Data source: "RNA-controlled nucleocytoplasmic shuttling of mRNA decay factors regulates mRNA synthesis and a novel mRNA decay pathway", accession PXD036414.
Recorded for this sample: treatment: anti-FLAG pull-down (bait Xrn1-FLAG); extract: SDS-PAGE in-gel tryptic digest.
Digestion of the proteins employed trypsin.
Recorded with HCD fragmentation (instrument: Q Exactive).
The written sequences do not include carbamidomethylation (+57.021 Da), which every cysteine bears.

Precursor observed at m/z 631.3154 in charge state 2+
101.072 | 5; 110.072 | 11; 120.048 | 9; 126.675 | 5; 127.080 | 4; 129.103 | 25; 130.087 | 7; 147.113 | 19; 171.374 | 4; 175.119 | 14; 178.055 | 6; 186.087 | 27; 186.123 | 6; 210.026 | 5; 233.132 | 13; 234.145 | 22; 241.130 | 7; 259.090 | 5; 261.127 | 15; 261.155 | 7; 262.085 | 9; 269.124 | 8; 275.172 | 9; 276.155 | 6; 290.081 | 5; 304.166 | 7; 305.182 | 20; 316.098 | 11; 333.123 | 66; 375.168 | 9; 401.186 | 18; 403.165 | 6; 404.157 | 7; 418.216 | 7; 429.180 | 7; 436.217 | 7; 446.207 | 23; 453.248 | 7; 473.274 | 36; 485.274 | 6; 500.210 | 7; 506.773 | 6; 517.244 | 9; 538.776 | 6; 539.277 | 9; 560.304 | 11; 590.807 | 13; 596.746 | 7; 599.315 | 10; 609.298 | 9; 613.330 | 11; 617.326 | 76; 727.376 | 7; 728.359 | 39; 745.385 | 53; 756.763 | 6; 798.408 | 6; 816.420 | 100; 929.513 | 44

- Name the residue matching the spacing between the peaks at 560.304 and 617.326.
  The difference is 57.022, which corresponds to glycine (G), residue mass 57.021.

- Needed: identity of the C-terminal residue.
  Lysine, symbol K.

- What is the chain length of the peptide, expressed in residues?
  13 amino acid residues.

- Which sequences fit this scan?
  * ANM(+15.99)LAQGSPAASK | 0.99

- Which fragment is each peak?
  y1 = 147.113; y2 = 234.145; y3 = 305.182; y5 = 473.274; y6 = 560.304; y7 = 617.326; y8 = 745.385; y9 = 816.420; y10 = 929.513; y11²⁺ = 538.776; b2 = 186.087; b3 = 333.123; b4 = 446.207; b5 = 517.244; y1-H2O = 129.103; y1-NH3 = 130.087; y7-H2O = 599.315; y8-H2O = 727.376; y8-NH3 = 728.359; y9-H2O = 798.408; y11-CH4SO²⁺ = 506.773; b3-CH4SO = 269.124; b3-NH3 = 316.098; b4-NH3 = 429.180; b5-CH4SO = 453.248; internal-M(+15.99)L-CO = 233.132; internal-M(+15.99)L = 261.127; internal-NM(+15.99) = 262.085; internal-NM(+15.99)L = 375.168; immonium Q = 101.072

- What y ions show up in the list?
  y1, y2, y3, y5, y6, y7, y8, y9, y10 and y11.

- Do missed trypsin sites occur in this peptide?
  Zero missed sites.

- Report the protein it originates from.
  Carbon catabolite-derepressing protein kinase (SNF1, P06782), residues 480 to 492.

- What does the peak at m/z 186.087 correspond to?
  m/z 186.087, ion b2, the first 2 residues (AN), charge 1+.